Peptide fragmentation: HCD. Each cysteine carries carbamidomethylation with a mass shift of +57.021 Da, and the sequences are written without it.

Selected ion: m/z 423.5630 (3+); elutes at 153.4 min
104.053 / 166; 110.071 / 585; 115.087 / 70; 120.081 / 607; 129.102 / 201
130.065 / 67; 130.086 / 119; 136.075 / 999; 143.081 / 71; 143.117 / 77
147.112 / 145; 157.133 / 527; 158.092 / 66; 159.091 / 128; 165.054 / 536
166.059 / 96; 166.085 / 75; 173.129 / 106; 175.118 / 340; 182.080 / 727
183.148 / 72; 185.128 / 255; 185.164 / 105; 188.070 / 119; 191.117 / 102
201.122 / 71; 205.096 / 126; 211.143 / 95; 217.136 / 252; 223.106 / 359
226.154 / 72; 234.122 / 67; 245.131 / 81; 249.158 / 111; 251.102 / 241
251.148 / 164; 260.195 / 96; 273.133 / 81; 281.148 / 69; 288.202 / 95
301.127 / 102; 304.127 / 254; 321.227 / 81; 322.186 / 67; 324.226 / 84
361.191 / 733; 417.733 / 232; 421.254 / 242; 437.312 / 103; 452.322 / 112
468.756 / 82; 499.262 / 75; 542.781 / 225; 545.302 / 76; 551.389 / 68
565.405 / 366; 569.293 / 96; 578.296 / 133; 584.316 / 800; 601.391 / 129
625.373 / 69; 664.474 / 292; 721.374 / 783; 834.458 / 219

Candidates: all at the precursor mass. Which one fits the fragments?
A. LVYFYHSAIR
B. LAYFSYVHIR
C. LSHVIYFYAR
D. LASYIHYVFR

The peptide is LASYIHYVFR (D). A count of matched b and y ions gives 3 for A, 5 for B, 3 for C and 12 for D.

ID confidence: 99%
Identified fragments: 175.12 is y1, 322.19 is y2, 421.25 is y3, 584.32 is y4, 721.37 is y5, 361.19 is y5^2+, 834.46 is y6, 417.73 is y6^2+, 499.26 is y7^2+, 542.78 is y8^2+, 578.30 is y9^2+, 185.13 is b2, 158.09 is y1-NH3, 569.29 is y9-H2O^2+, 157.13 is a2, 223.11 is int. SY-CO, 251.10 is int. SY, 251.15 is int. IH, 273.13 is int. HY-CO, 301.13 is int. HY, 110.07 is H immonium, 120.08 is F immonium, 136.08 is Y immonium